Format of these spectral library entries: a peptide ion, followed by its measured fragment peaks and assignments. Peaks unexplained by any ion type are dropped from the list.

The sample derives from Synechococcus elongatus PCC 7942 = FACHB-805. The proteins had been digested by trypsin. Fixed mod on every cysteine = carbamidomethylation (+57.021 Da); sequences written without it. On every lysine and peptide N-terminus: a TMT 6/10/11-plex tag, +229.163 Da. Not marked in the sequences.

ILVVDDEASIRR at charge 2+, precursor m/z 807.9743
-----
112.087; 5 <R-NH3 immonium>
157.108; 4 <y1-H2O>
158.092; 6 <y1-NH3>
175.119; 90 <y1>
230.170; 100 <intact tag>
315.259; 30 <a1>
343.254; 50 <b1>
456.338; 33 <b2>
555.406; 24 <b3>
602.374; 4 <y5>
654.475; 8 <b4>
714.392; 4 <y6-NH3>
720.915; 3 <b11++>
731.417; 17 <y6>
769.503; 15 <b5>
799.466; 22 <parent-NH3++>
829.423; 5 <y7-NH3>
846.442; 10 <y7>
884.529; 20 <b6>
1013.569; 8 <b7>
1043.502; 3 <y9-NH3>
1254.681; 4 <y11-H2O>
-----
Posterior probability: 99%

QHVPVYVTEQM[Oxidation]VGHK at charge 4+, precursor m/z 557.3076
-----
110.072; 19 <H immonium>
136.076; 15 <Y immonium>
230.170; 41 <intact tag>
248.148; 18 <b2++>
257.171; 3 <y2++>
285.682; 2 <y3++>
297.682; 13 <b3++>
330.234; 7 <a1>
341.145; 3 <TEQ-H2O internal>
346.209; 6 <b4++>
358.229; 45 <b1>
359.156; 4 <TEQ internal>
360.192; 15 <PVY internal>
364.186; 3 <YVT internal>
376.276; 31 <y1>
395.743; 4 <b5++>
408.734; 4 <y5++>
459.260; 3 <VPVY internal>
464.250; 4 <y6-NH3++>
467.293; 22 <a2>
477.275; 4 <b6++>
495.288; 100 <b2>
513.335; 15 <y2>
566.362; 9 <a3>
570.356; 35 <y3>
587.807; 6 <y8++>
594.357; 30 <b3>
605.343; 6 <y9-CH4SO++>
637.342; 3 <y9++>
669.424; 15 <y4>
686.876; 6 <y10-CH4SO++>
718.875; 4 <y10++>
752.461; 10 <y5-CH4SO>
816.460; 2 <y5>
880.520; 4 <y6-CH4SO>
1009.564; 4 <y7-CH4SO>
1110.612; 9 <y8-CH4SO>
1174.608; 3 <y8>
-----
Posterior probability: 99%

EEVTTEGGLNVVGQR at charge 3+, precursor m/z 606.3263
-----
112.087; 4 <R-NH3 immonium>
158.092; 4 <y1-NH3>
175.119; 30 <y1>
228.134; 7 <GGL internal>
230.170; 100 <intact tag>
343.172; 6 <y3-NH3>
359.212; 8 <b1>
360.199; 23 <y3>
442.241; 4 <y4-NH3>
459.267; 33 <y4>
488.256; 41 <b2>
558.335; 16 <y5>
559.329; 9 <a3>
587.324; 27 <b3>
655.352; 6 <y6-NH3>
670.361; 15 <b4-H2O>
672.380; 32 <y6>
688.371; 17 <b4>
771.409; 14 <b5-H2O>
785.459; 6 <y7>
789.418; 10 <b5>
842.486; 10 <y8>
899.506; 23 <y9>
918.458; 8 <b6>
975.479; 5 <b7>
1010.533; 4 <y10-H2O>
1028.545; 7 <y10>
1032.504; 22 <b8>
1129.592; 4 <y11>
-----
Posterior probability: 99%

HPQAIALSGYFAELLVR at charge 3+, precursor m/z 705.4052
-----
110.072; 7 <H immonium>
112.087; 2 <R-NH3 immonium>
120.081; 20 <F immonium>
136.076; 25 <Y immonium>
157.134; 6 <AI-CO internal>
158.093; 4 <y1-NH3>
173.129; 2 <LS-CO internal>
175.119; 22 <y1>
185.129; 5 <AI internal>
191.118; 2 <FA-CO internal>
198.124; 2 <PQ-CO internal>
199.181; 2 <LL-CO internal>
201.087; 3 <AE internal>
201.124; 2 <LS internal>
215.139; 1 <EL-CO internal>
219.113; 3 <FA internal>
226.119; 11 <PQ internal>
227.176; 2 <LL internal>
230.171; 27 <intact tag>
243.134; 2 <EL internal>
257.161; 4 <y2-NH3>
274.187; 4 <y2>
283.145; 2 <YF-CO internal>
296.674; 63 <b3++>
297.156; 12 <PQA internal>
308.124; 3 <SGY internal>
311.140; 2 <YF internal>
314.171; 4 <AEL internal>
323.679; 2 <b4-NH3++>
332.193; 100 <b4++>
339.235; 9 <a1>
348.156; 4 <FAE internal>
367.229; 53 <b1>
368.161; 2 <GYF internal>
370.245; 3 <y3-NH3>
387.272; 4 <y3>
388.735; 25 <b5++>
410.239; 2 <PQAI internal>
424.253; 22 <b6++>
427.255; 1 <AELL internal>
461.240; 3 <FAEL internal>
464.284; 3 <b2>
480.796; 1 <b7++>
481.277; 1 <PQAIA internal>
500.356; 11 <y4>
515.305; 2 <b8-H2O++>
543.817; 2 <b9-H2O++>
564.345; 2 <a3>
592.341; 11 <b3>
629.399; 8 <y5>
635.384; 6 <a4>
663.378; 25 <b4>
700.436; 16 <y6>
748.468; 2 <a5>
776.462; 10 <b5>
799.419; 4 <b13-NH3++>
847.502; 30 <b6>
960.585; 2 <b7>
1010.568; 7 <y8>
1067.589; 19 <y9>
1104.639; 1 <b9>
1136.606; 2 <y10-H2O>
1154.621; 27 <y10>
1267.707; 11 <b10>
1338.744; 10 <y12>
-----
Posterior probability: 99%

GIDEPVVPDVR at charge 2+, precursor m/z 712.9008
-----
112.087; 1 <R-NH3 immonium>
158.093; 4 <y1-NH3>
169.134; 1 <PV-CO internal>
175.119; 26 <y1>
197.129; 3 <PV internal>
213.087; 4 <PD internal>
230.170; 16 <intact tag>
256.176; 1 <y2-H2O>
257.161; 6 <y2-NH3>
259.197; 1 <a1>
274.187; 100 <y2>
287.192; 7 <b1>
296.197; 1 <PVV internal>
312.155; 3 <VPD internal>
371.203; 1 <y3-H2O>
372.188; 2 <y3-NH3>
372.281; 6 <a2>
400.276; 6 <b2>
469.241; 6 <y4-NH3>
486.267; 5 <y4>
515.303; 32 <b3>
585.336; 1 <y5>
616.350; 5 <a4>
644.345; 20 <b4>
703.894; 1 <parent-H2O++>
741.398; 6 <b5>
781.457; 13 <y7>
812.472; 7 <a6>
840.467; 17 <b6>
892.491; 1 <y8-H2O>
910.500; 10 <y8>
939.535; 12 <b7>
1025.527; 2 <y9>
1151.615; 13 <b9>
-----
Posterior probability: 99%